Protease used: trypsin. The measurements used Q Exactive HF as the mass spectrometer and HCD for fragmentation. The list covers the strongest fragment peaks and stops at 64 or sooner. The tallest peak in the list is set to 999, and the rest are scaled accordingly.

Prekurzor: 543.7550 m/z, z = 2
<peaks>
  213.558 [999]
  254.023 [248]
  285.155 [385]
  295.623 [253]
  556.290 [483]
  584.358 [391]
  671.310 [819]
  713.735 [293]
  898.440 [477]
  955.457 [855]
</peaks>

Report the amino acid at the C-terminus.
Arginine, symbol R.

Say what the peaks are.
y4: 556.29
y5: 671.31
y7: 898.44
y8: 955.46
int(GGK(ac)): 285.16

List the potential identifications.
MGGK(ac)DFSFR 99%

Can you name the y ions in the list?
y4, y5, y7 and y8.